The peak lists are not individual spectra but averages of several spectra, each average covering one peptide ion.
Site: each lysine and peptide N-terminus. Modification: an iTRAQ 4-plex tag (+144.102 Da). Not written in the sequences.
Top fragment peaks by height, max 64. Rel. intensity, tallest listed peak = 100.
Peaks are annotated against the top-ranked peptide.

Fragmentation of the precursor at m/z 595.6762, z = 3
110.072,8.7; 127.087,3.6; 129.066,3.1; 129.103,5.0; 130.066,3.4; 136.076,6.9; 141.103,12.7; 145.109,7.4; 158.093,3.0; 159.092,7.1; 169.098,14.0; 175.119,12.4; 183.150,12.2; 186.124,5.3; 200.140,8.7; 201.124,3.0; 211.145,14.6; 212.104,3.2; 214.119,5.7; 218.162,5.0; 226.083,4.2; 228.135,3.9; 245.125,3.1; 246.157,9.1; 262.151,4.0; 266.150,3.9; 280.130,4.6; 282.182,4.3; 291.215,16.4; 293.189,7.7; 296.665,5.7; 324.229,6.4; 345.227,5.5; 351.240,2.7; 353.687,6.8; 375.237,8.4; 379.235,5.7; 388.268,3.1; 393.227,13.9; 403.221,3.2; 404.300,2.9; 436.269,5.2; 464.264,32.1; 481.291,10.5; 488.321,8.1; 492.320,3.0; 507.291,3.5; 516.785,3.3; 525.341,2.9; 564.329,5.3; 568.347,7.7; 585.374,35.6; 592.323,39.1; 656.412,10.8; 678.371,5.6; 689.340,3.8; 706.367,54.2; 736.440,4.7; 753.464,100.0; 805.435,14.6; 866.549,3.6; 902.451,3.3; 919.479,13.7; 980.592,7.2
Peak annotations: 175.119 y1 +R, 262.151 y2 +S, 375.237 y3 +L, 488.321 y4 +L, 585.374 y5 +P, 293.189 y5 2+, 656.412 y6 +A, 753.464 y7 +P, 866.549 y8 +I, 980.592 y9 +N, 246.157 b1 +T, 393.227 b2 +F, 464.264 b3 +A, 592.323 b4 +Q, 706.367 b5 +N, 805.435 b6 +V, 919.479 b7 +N, 158.093 y1-NH3, 245.125 y2-NH3, 568.347 y5-NH3, 736.440 y7-NH3, 689.340 b5-NH3, 902.451 b7-NH3, 218.162 a1, 436.269 a3, 564.329 a4, 678.371 a5, 141.103 internal PA-CO, 169.098 internal PA, 183.150 internal IP-CO, 186.124 internal NV-CO, 200.140 internal NI-CO, 201.124 internal LS, 211.145 internal IP, 214.119 internal NV, 228.135 internal NI, 266.150 internal PAP, 282.182 internal IPA, 324.229 internal PLL, 379.235 internal IPAP, 492.320 internal PAPLL, 145.109 cleaved tag
Best hit: TFAQNVNIPAPLLSR
Certainty: 99%
PTMs: only the fixed ones
Cleavages seen: 14 of 14
Stretches of unproven order: none

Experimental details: The biological material was derived from Plasmodium falciparum. Peptides were fragmented with HCD.